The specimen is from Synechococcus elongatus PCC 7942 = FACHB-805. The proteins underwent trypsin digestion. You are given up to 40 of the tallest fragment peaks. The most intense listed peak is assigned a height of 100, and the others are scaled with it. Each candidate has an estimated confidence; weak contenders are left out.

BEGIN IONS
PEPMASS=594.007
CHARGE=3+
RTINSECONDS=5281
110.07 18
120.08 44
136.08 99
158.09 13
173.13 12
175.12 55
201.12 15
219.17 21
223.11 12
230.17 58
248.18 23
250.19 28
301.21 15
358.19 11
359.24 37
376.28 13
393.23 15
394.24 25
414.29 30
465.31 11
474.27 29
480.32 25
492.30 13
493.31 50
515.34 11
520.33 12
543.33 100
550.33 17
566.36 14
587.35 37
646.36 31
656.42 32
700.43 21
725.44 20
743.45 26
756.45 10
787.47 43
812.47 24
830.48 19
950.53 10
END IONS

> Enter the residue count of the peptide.
14 residues long.

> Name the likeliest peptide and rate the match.
* (tmt)-ALEISSYSLIDLAR: 99%

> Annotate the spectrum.
imm. Y (136.08), y1-NH3 (158.09), int IS-CO (173.13), y1 (175.12), int IS (201.12), whole tag (230.17), b1 (301.21), y3 (359.24), y7++ (394.24), b2 (414.29), y4 (474.27), a3 (515.34), b3 (543.33), y5 (587.35), b4 (656.42), y6 (700.43), b5-H2O (725.44), b5 (743.45), y7 (787.47), b6-H2O (812.47), b6 (830.48), y8 (950.53)

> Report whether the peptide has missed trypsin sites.
There are none.

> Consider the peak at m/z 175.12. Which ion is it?
m/z: 175.12 | Ion: y1 | Description: the last residue (R), charge 1+